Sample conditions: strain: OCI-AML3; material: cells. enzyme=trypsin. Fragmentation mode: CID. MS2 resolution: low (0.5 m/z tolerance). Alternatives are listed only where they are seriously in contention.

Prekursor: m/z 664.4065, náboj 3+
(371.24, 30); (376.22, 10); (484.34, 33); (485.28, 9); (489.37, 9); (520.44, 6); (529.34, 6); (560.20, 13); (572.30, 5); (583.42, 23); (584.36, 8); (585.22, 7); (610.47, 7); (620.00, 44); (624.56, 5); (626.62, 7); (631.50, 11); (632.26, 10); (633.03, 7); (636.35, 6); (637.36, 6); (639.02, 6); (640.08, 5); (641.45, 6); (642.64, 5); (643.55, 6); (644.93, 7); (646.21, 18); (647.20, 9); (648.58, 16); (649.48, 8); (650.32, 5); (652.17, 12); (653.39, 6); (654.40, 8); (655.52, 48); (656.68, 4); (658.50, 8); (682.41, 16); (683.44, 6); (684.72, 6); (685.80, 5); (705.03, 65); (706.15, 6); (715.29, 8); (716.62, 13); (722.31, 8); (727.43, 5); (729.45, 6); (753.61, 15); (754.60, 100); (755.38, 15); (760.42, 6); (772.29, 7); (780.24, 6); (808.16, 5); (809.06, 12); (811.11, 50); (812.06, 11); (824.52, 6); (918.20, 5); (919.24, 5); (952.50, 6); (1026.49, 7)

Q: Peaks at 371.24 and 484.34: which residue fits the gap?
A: The distance between the peaks is 113.10, which fits the residue mass of leucine or isoleucine (L/I), 113.08.

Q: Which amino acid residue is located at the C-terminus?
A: That is arginine (R).

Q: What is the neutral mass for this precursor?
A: Take the m/z, subtract 1.00728, multiply what remains by 3, and you get 1990.198 Da.

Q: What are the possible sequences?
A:
1. [+229.1629]-SLVWGPGLQAAVVLPVR (prob. 0.99)

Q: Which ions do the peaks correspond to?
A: {"371.24": "y(3)", "484.34": "y(4)", "583.42": "y(5)", "682.41": "y(6)", "753.61": "y(7)", "824.52": "y(8)", "952.50": "y(9)", "610.47": "y(12)^2", "639.02": "y(13)^2", "529.34": "b(3)", "715.29": "b(4)", "520.44": "b(8)^2", "620.00": "b(10)^2", "655.52": "b(11)^2", "705.03": "b(12)^2", "754.60": "b(13)^2", "811.11": "b(14)^2", "485.28": "y(4) 13C", "683.44": "y(6) 13C"}

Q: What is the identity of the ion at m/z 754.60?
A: m/z 754.60 is labelled b(13)^2, which refers to the first 13 residues (SLVWGPGLQAAVV), charge 2+.

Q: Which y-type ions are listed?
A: y3, y4, y5, y6, y7, y8, y9, y12 and y13.

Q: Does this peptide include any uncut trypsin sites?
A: None were missed.

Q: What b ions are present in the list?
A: b3, b4, b8, b10, b11, b12, b13 and b14.